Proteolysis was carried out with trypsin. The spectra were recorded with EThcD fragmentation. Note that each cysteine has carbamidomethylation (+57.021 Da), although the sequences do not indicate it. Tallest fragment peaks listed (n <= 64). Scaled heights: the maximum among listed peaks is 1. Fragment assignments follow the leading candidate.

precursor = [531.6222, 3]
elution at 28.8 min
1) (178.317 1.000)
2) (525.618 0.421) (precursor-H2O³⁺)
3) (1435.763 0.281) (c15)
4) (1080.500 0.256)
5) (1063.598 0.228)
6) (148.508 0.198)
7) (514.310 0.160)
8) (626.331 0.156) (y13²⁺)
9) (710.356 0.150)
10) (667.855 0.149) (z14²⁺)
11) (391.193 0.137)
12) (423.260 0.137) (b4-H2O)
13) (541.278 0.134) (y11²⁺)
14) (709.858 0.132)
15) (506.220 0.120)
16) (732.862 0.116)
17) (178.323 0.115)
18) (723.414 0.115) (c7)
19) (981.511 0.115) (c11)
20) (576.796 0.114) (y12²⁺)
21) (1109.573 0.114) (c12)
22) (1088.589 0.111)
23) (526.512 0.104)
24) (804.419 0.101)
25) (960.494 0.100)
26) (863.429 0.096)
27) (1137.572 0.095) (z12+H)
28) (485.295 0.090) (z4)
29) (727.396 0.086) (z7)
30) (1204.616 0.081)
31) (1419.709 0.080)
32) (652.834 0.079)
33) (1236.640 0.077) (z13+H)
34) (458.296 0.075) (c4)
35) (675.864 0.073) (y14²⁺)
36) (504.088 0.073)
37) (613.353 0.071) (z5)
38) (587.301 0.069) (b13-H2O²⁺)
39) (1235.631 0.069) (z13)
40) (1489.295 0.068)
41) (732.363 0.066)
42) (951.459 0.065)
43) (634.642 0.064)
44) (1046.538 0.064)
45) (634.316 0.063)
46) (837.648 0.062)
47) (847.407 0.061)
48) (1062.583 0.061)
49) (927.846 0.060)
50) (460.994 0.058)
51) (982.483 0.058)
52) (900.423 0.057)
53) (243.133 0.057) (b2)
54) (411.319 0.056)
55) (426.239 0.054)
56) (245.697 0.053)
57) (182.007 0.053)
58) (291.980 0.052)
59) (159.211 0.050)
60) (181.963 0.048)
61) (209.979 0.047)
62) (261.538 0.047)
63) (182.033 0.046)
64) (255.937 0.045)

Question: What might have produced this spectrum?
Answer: EIVVAGHSGGGQVVQR (confidence 99%)

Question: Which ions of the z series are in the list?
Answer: z4, z5, z7, z13 and z14.

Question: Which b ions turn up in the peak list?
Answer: b2.

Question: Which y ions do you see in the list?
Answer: y11, y12, y13 and y14.

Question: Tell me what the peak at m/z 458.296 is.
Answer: Identity of m/z 458.296: c4 - the first 4 residues (EIVV), charge 1+.